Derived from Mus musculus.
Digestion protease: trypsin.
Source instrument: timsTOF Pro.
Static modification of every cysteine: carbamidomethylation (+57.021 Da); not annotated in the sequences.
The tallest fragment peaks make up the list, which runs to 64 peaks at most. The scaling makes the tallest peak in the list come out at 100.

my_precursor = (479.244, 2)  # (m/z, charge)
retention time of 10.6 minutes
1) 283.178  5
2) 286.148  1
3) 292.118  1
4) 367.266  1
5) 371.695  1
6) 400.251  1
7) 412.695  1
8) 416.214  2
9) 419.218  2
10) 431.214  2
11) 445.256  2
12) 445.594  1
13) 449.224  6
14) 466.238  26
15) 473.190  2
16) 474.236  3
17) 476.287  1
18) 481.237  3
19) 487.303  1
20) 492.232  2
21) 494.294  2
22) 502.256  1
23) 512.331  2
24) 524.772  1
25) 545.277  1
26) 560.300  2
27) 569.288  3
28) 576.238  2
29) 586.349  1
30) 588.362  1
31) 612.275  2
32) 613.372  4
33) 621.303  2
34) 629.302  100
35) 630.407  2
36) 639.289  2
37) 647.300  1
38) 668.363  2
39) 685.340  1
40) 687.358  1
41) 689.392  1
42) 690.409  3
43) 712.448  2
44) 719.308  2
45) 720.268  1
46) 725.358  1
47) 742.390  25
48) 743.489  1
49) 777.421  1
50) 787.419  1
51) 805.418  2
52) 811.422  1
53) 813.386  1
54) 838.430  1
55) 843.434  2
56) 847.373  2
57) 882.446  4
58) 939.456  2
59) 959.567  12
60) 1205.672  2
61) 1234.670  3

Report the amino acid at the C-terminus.
Arginine, R.

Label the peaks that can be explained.
286.148: y(2)-NH3
371.695: y(5)^2+
466.238: y(3)
474.236: b(5)-H2O
612.275: y(4)-NH3
629.302: y(4)
725.358: y(5)-NH3
742.390: y(5)
843.434: y(6)
882.446: y(7)-H2O

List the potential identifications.
GGTLYYQR (secure)